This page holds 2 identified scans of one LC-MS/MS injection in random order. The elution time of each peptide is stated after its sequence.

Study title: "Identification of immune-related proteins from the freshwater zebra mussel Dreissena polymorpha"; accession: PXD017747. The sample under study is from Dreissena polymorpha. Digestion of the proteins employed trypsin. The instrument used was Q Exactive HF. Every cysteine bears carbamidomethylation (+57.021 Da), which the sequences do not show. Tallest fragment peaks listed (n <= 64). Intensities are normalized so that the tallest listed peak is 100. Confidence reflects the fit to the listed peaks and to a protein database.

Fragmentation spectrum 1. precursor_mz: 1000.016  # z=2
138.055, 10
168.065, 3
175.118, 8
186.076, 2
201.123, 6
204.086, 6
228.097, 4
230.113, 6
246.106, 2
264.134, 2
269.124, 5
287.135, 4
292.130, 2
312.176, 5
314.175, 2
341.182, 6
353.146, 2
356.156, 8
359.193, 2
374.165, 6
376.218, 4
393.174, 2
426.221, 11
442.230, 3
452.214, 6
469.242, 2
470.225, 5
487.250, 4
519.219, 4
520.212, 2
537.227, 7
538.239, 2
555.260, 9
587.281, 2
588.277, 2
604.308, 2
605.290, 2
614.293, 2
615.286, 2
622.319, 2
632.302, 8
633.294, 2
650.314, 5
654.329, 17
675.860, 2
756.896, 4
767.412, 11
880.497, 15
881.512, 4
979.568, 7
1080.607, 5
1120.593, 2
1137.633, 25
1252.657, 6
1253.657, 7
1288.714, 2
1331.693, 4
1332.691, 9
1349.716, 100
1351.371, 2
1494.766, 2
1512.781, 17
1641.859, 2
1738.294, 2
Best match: LSGTQYPDGTVLIVENHR 0.99
Peaks accounted for: 1349.716 is y12, 1137.633 is y10, 654.329 is y5, 1512.781 is y13, 880.497 is y7, 767.412 is y6, 426.221 is y3, 1332.691 is y12-17, 555.260 is y4, 175.118 is y1, 632.302 is b6-18, 979.568 is y8, 1253.657 is y11 M+1, 201.123 is b2, 1252.657 is y11, 230.113 is internal TQ, 341.182 is b4-18, 374.165 is internal SGTQ, 1080.607 is y9, 470.225 is b5-17, 269.124 is internal GTQ-18, 650.314 is b6, 312.176 is y2, 287.135 is internal GTQ, 1331.693 is y12-18, 756.896 is y13^2+, 228.097 is internal SGT-18, 487.250 is b5, 633.294 is b6-17, 469.242 is b5-18, 622.319 is a6, 264.134 is internal QY-28, 292.130 is internal QY, 1494.766 is y13-18, 393.174 is internal TQY, 1120.593 is y10-17, 538.239 is y4-17, 246.106 is internal SGT, 359.193 is b4
Retention time: 57.1 min

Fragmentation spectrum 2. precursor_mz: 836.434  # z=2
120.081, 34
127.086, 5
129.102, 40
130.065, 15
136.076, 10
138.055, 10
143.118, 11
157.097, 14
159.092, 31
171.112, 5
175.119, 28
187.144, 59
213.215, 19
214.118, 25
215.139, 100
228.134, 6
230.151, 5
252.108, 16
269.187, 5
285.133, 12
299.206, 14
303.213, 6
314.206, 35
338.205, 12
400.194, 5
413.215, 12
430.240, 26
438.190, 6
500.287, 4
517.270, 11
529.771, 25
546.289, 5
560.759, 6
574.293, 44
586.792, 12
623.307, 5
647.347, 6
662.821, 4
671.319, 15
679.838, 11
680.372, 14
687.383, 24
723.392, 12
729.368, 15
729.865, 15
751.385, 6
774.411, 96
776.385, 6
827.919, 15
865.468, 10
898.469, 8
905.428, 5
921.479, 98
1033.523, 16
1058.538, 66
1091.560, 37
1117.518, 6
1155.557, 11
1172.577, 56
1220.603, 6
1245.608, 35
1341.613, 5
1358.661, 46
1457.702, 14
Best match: TLVWNHFSLGSPASR 0.99
Peaks accounted for: 215.139 is b2, 921.479 is y9, 774.411 is y8, 1058.538 is y10, 187.144 is a2, 1172.577 is y11, 1358.661 is y12, 574.293 is y6, 314.206 is b3, 120.081 is imm. F, 159.092 is imm. W, 175.119 is y1, 430.240 is y4, 529.771 is y10^2+, 687.383 is y7, 252.108 is internal NH, 729.865 is y13^2+ M+1, 827.919 is prec-17^2+, 729.368 is y13^2+, 671.319 is y12-17^2+, 586.792 is y11^2+, 285.133 is internal HF, 723.392 is a6, 413.215 is y4-17, 1155.557 is y11-17, 143.118 is internal LG-28, 679.838 is y12^2+, 517.270 is y5, 751.385 is b6, 438.190 is internal WNH, 171.112 is internal LG, 500.287 is b4
Retention time: 65.2 min